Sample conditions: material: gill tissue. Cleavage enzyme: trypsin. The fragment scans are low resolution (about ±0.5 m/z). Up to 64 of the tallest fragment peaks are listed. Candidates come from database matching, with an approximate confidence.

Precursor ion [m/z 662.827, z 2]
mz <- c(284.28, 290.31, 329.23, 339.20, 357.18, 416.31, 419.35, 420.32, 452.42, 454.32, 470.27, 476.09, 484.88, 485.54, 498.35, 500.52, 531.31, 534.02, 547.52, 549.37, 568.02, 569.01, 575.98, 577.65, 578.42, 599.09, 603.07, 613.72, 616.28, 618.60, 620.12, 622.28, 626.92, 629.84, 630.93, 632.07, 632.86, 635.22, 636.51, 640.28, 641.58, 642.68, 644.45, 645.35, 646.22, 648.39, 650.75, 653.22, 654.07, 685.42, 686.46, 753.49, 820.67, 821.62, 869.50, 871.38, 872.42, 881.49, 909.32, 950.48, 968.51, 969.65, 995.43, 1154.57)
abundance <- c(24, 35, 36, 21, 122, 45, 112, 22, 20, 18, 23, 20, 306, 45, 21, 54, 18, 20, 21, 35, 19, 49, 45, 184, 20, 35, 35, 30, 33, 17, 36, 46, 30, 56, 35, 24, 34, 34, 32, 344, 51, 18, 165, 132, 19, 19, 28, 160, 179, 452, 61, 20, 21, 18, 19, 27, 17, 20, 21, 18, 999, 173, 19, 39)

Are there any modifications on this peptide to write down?
No, nothing to report.

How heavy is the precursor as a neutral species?
The value is 1323.639 Da, the product of (m/z − 1.00728) and 2.

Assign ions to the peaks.
416.31: y(3) +IQR
531.31: y(4) +D
685.42: y(6) +PG
871.38: y(8) +GE
968.51: y(9) +P
484.88: y(9) 2+
549.37: y(10) 2+ +E
1154.57: y(11) +G
577.65: y(11) 2+
357.18: b(4)
640.28: b(7) +PGE
909.32: b(10) +PGD
950.48: y(9)-H2O
339.20: b(4)-H2O
622.28: b(7)-H2O
329.23: a(4)
654.07: prec-H2O 2+
686.46: y(6) 13C
872.42: y(8) 13C
969.65: y(9) 13C

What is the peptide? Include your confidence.
AVGEPGEPGDIQR - 99%

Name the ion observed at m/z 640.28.
The peak at m/z 640.28 is assigned to b(7), which represents the first 7 residues (AVGEPGE), charge 1+.

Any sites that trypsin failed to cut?
No.

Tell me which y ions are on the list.
y3, y4, y6, y8, y9, y10 and y11.